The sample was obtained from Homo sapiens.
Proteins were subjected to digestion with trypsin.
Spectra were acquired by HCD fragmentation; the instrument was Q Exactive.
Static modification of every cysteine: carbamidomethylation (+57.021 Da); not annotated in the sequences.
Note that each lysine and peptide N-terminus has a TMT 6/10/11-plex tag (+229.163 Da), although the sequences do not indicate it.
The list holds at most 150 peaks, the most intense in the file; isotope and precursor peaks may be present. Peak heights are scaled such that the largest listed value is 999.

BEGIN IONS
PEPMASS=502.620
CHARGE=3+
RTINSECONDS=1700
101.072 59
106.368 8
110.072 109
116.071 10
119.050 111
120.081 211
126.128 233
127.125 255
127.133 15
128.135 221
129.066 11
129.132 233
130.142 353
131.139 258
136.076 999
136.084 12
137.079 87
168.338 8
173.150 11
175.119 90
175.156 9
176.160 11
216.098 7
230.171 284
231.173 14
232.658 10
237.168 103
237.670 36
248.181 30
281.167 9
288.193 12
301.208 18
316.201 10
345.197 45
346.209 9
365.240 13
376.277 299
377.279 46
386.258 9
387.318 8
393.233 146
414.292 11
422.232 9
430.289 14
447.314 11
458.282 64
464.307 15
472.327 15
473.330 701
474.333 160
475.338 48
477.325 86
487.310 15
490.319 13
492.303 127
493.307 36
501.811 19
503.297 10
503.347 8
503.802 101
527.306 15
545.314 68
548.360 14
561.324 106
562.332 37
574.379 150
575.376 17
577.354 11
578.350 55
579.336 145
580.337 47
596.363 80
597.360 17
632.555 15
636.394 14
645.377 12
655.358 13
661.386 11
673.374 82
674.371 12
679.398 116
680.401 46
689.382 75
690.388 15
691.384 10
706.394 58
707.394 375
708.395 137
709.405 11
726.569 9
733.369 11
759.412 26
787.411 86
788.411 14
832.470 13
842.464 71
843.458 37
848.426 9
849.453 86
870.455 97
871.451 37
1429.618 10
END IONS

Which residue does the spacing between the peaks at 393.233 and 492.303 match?
For a gap of 99.070, the match is valine (V), with residue mass 99.068.

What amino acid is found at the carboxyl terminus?
K (lysine).

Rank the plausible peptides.
- YVSQYYPK, probability 0.99

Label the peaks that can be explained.
imm Q 101.072, reporter 126.128, reporter 127.125, reporter 127.133, reporter 128.135, reporter 129.132, reporter 130.142, reporter 131.139, imm Y 136.076, imm Y M+1 137.079, int(SQ) 216.098, tag ion 230.171, tag ion M+1 231.173, y2^2 237.168, y2^2 M+1 237.670, a1 365.240, y1 376.277, y1 M+1 377.279, b1 393.233, a2 464.307, y2 473.330, y2 M+1 474.333, y2 M+2 475.338, b2 492.303, b2 M+1 493.307, b3-H2O 561.324, b3-H2O M+1 562.332, b3 579.336, b3 M+1 580.337, y3 636.394, a4 679.398, a4 M+1 680.401, b4-H2O 689.382, b4-H2O M+1 690.388, b4 707.394, b4 M+1 708.395, a5 842.464, b5 870.455, b5 M+1 871.451

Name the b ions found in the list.
b1, b2, b3, b4 and b5.